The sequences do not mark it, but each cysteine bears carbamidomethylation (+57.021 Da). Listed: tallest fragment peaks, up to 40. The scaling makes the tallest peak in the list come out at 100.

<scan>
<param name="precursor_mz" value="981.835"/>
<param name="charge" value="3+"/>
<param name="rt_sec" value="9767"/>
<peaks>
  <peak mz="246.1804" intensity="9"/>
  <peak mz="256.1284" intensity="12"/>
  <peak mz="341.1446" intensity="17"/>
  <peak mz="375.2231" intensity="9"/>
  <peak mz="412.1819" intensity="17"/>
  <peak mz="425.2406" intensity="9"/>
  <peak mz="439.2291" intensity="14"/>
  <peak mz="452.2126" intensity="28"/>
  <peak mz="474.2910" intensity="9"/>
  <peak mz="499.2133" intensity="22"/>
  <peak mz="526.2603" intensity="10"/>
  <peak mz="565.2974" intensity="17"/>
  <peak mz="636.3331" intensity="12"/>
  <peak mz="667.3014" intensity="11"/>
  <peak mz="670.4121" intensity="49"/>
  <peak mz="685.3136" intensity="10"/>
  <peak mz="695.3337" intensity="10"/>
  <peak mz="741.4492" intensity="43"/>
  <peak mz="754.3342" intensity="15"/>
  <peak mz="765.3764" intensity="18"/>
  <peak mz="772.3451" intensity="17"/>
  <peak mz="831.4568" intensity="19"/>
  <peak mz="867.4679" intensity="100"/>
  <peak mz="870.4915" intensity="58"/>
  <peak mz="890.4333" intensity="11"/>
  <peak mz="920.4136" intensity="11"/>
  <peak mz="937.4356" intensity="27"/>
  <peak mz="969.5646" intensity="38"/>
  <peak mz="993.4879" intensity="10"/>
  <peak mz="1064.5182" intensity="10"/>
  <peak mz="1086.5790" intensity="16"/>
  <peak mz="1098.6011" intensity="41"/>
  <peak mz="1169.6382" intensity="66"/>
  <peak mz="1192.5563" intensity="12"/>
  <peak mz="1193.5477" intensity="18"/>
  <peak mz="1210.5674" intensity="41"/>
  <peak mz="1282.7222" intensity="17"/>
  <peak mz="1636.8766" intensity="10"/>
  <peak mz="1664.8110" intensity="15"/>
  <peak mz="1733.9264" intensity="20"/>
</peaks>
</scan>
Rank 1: SSVPNEASPVNQPPEQIAEVEAPVVEVK
ID confidence: confident
PTMs: none
Monoisotopic mass: 2942.4873 Da
Explained intensity: 84%
Bonds covered: 14 of 27
Neutral mass: 2942.483 Da
Stretches of unproven order: S1-A7, P9-Q12, P14-Q16, P23-V24, V27-K28
Peak assignments:
| m/z | ion |
|---|---|
| 246.1804 | y2 |
| 256.1284 | b3-H2O |
| 341.1446 | internal PNE |
| 375.2231 | y3 |
| 412.1819 | internal PNEA |
| 425.2406 | internal PVVE |
| 439.2291 | internal PVNQ |
| 452.2126 | internal QPPE |
| 474.2910 | y4 |
| 499.2133 | internal PNEAS |
| 565.2974 | internal PPEQI |
| 636.3331 | internal PPEQIA |
| 667.3014 | b7-H2O |
| 670.4121 | y6 |
| 685.3136 | b7 |
| 741.4492 | y7 |
| 754.3342 | b8-H2O |
| 772.3451 | b8 |
| 867.4679 | y16^2+ |
| 870.4915 | y8 |
| 969.5646 | y9 |
| 1086.5790 | y20^2+ |
| 1098.6011 | y10 |
| 1169.6382 | y11 |
| 1192.5563 | b12-H2O |
| 1193.5477 | b12-NH3 |
| 1210.5674 | b12 |
| 1282.7222 | y12 |
| 1636.8766 | y15 |
| 1733.9264 | y16 |

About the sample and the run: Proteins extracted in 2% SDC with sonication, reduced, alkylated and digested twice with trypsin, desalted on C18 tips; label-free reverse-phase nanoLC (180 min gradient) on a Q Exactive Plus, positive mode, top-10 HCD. Recorded for this sample: organism: Synechococcus; treatment: cyanophage infection. The protease used was trypsin. Acquired with HCD fragmentation.